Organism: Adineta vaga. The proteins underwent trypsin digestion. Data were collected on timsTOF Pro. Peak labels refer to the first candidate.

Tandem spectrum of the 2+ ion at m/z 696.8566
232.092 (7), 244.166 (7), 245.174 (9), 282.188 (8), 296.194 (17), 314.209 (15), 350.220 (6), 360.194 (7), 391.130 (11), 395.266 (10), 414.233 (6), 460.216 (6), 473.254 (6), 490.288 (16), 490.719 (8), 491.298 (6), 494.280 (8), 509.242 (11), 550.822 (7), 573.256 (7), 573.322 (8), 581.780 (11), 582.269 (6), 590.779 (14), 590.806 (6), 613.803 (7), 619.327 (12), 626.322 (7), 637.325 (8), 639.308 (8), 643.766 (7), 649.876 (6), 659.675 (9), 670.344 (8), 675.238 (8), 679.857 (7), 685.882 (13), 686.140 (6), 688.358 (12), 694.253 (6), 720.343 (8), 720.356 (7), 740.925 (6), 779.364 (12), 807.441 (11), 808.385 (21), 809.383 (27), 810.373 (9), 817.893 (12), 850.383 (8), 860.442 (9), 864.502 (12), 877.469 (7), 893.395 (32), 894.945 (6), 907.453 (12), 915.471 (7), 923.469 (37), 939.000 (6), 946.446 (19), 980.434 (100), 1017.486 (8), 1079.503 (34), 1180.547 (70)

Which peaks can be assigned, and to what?
296.194 is b3-H2O, 314.209 is b3, 391.130 is int C[Carbamidomethyl]ET, 395.266 is b4-H2O, 473.254 is y4-NH3, 490.288 is y4, 490.719 is y8++, 581.780 is y10-H2O++, 582.269 is y10-NH3++, 590.779 is y10++, 619.327 is y5, 779.364 is y6, 893.395 is y7, 980.434 is y8, 1079.503 is y9, 1180.547 is y10

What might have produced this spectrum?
{"VITVSNC[Carbamidomethyl]ETELK": "99%"}

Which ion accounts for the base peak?
The peak at m/z 980.434 belongs to y8, i.e. the last 8 residues (SNCETELK), charge 1+.

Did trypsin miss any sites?
None.